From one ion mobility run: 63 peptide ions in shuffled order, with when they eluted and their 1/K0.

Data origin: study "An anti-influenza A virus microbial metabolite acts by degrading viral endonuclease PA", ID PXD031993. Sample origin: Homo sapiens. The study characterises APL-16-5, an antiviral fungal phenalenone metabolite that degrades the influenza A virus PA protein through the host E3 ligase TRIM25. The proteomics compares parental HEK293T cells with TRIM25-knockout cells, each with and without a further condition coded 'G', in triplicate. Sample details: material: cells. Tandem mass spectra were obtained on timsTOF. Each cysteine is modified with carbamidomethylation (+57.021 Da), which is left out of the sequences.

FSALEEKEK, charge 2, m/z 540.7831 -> 1/K0 0.911, RT 11.3 min
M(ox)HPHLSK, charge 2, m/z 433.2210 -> 1/K0 0.789, RT 4.0 min
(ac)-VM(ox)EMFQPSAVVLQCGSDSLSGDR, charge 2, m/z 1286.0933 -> 1/K0 1.326, RT 53.3 min
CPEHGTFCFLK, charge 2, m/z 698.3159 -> 1/K0 1.000, RT 37.0 min
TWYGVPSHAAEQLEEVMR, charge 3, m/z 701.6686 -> 1/K0 0.880, RT 65.9 min
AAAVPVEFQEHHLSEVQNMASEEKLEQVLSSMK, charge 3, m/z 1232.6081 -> 1/K0 1.258, RT 69.8 min
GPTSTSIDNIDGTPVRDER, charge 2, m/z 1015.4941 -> 1/K0 1.164, RT 27.3 min
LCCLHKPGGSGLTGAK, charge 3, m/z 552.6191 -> 1/K0 0.841, RT 11.9 min
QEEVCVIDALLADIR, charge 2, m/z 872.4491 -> 1/K0 1.110, RT 87.5 min
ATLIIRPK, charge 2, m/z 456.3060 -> 1/K0 0.846, RT 19.5 min
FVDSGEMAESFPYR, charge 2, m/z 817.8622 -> 1/K0 1.055, RT 50.7 min
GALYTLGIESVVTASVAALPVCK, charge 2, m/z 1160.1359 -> 1/K0 1.308, RT 88.9 min
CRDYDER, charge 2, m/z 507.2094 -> 1/K0 0.835, RT 6.6 min
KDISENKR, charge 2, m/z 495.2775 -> 1/K0 0.821, RT 0.9 min
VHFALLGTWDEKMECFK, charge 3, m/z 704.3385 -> 1/K0 0.924, RT 65.9 min
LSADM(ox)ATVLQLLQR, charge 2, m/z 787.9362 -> 1/K0 1.123, RT 56.8 min
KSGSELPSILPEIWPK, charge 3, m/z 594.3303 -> 1/K0 0.915, RT 73.5 min
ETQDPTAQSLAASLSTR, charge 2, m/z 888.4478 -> 1/K0 1.117, RT 45.4 min
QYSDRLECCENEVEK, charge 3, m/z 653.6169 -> 1/K0 0.862, RT 19.2 min
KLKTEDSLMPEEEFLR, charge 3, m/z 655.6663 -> 1/K0 0.874, RT 46.0 min
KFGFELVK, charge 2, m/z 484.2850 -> 1/K0 0.850, RT 40.7 min
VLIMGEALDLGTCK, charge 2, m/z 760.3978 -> 1/K0 1.034, RT 66.5 min
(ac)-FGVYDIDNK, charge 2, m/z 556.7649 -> 1/K0 0.875, RT 38.5 min
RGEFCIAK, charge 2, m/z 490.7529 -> 1/K0 0.842, RT 14.9 min
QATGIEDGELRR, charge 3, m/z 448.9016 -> 1/K0 0.802, RT 14.1 min
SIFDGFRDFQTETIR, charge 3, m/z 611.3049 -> 1/K0 0.845, RT 68.1 min
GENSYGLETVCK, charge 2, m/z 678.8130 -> 1/K0 0.971, RT 25.9 min
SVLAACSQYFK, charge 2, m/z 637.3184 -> 1/K0 0.962, RT 40.7 min
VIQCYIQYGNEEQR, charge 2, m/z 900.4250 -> 1/K0 1.104, RT 34.9 min
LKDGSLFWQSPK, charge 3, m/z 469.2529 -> 1/K0 0.771, RT 40.3 min
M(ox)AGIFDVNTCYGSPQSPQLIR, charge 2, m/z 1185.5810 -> 1/K0 1.272, RT 63.8 min
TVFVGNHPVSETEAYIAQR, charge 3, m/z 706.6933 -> 1/K0 0.973, RT 42.4 min
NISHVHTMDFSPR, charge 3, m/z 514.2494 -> 1/K0 0.853, RT 21.3 min
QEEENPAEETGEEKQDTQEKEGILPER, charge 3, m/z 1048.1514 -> 1/K0 1.032, RT 23.8 min
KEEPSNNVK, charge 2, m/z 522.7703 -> 1/K0 0.835, RT 4.7 min
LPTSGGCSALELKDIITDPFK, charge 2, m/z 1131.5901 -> 1/K0 1.319, RT 75.5 min
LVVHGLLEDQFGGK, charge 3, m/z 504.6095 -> 1/K0 0.789, RT 47.6 min
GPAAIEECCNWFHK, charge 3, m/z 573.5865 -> 1/K0 0.823, RT 41.2 min
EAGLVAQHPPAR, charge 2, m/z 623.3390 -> 1/K0 0.955, RT 11.8 min
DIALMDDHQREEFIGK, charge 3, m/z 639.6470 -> 1/K0 0.899, RT 42.4 min
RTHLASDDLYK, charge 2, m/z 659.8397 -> 1/K0 0.962, RT 11.2 min
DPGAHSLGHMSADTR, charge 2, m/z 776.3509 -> 1/K0 1.064, RT 10.7 min
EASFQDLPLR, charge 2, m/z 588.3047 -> 1/K0 0.888, RT 47.3 min
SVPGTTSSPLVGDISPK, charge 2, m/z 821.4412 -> 1/K0 1.097, RT 44.5 min
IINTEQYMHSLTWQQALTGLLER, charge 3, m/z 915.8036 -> 1/K0 1.003, RT 84.1 min
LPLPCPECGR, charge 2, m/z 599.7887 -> 1/K0 0.900, RT 34.4 min
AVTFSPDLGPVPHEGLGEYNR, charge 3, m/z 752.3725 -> 1/K0 0.933, RT 54.8 min
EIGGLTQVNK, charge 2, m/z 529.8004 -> 1/K0 0.864, RT 22.0 min
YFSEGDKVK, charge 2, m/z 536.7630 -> 1/K0 0.886, RT 9.8 min
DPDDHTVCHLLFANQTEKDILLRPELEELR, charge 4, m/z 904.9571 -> 1/K0 1.094, RT 69.3 min
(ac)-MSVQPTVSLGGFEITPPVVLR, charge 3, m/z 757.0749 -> 1/K0 1.017, RT 82.8 min
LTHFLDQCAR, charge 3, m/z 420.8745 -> 1/K0 0.770, RT 21.9 min
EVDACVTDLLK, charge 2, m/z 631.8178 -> 1/K0 0.958, RT 54.5 min
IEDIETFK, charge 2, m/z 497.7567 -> 1/K0 0.844, RT 31.9 min
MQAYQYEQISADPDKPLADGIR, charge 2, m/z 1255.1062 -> 1/K0 1.330, RT 47.7 min
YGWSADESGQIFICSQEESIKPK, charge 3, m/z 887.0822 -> 1/K0 1.094, RT 56.9 min
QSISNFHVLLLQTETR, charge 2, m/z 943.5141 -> 1/K0 1.171, RT 58.6 min
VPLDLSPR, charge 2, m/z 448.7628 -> 1/K0 0.837, RT 33.7 min
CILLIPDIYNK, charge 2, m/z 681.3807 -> 1/K0 0.998, RT 73.6 min
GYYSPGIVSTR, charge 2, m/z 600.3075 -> 1/K0 0.930, RT 30.8 min
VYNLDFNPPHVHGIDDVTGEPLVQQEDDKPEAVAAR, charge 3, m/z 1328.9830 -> 1/K0 1.172, RT 59.0 min
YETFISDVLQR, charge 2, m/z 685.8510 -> 1/K0 1.007, RT 64.4 min
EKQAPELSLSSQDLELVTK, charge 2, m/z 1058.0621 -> 1/K0 1.275, RT 55.7 min